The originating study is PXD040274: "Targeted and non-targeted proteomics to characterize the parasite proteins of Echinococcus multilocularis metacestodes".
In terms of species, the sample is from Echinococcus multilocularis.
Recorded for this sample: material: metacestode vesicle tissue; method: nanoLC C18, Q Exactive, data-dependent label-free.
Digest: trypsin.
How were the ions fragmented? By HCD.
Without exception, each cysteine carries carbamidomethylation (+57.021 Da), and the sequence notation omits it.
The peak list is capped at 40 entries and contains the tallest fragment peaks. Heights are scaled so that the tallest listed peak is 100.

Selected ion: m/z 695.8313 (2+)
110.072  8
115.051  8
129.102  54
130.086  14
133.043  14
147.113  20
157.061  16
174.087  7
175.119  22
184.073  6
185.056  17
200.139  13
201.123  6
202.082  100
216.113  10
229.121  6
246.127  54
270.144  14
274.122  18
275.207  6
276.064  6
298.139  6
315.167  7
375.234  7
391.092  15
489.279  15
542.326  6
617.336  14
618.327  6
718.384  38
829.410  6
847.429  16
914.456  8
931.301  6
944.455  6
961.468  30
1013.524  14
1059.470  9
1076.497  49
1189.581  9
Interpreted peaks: 174.087 a2, 175.119 y1, 184.073 b2-H2O, 185.056 b2-NH3, 201.123 SL internal, 202.082 b2, 298.139 b3-NH3, 315.167 b3, 375.234 y3, 489.279 y4, 617.336 y5, 718.384 y6, 829.410 y7-H2O, 847.429 y7, 961.468 y8, 1059.470 y9-NH3, 1076.497 y9, 1189.581 y10
Top hit: SNIDNETQNSLR, 0.99
Mods: none
Molecular formula: C54H91N19O24
Theoretical neutral mass: 1389.6484 Da
Precursor error: -0.3 ppm
Explained intensity: 53%
Backbone bonds with an ion: 9 of 11
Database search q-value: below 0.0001
Protein match: BTB:POZ domain containing protein (EmuJ_000201500, A0A087W0V9)
Neutral mass: 1389.648 Da